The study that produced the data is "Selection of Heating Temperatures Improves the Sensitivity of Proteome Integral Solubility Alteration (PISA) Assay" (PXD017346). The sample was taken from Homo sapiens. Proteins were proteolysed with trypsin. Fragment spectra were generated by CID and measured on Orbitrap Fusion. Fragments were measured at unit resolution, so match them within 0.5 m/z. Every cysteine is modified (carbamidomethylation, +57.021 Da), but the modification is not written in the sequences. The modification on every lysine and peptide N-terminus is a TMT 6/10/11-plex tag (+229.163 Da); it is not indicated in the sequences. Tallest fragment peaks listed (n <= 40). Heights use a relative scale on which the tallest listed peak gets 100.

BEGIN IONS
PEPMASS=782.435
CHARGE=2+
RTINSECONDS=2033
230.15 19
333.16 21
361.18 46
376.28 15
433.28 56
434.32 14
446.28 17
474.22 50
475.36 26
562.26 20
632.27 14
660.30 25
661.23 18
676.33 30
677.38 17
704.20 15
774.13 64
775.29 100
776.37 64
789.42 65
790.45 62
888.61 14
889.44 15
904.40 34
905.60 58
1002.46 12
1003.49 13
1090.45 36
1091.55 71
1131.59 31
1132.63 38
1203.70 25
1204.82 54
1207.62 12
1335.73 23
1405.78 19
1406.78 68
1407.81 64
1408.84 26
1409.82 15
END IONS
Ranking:
1. MLWDLNEGK: firm, 99%
Formula: C65[13C]8H116N14[15N]2O19S
Theoretical neutral mass: 1562.8532 Da
Intensity explained: 51%
Cleavages seen: 8 of 8
From protein: Small ribosomal subunit protein RACK1 (RACK1, P63244)
Protein positions: 217-225
Protein's organism: Homo sapiens
Ion assignments: 775.29 is b4+, 789.42 is y5+, 776.37 is b4+ 13C, 433.28 is y2+, 474.22 is b2+, 361.18 is b1+, 1090.45 is y7+, 904.40 is y6+, 1131.59 is b7+, 676.33 is y4+, 1203.70 is y8+, 660.30 is b3+, 333.16 is a1+, 562.26 is y3+, 677.38 is y4+ 13C, 446.28 is a2+, 376.28 is y1+, 434.32 is y2+ 13C, 632.27 is a3+, 888.61 is b5+, 1002.46 is b6+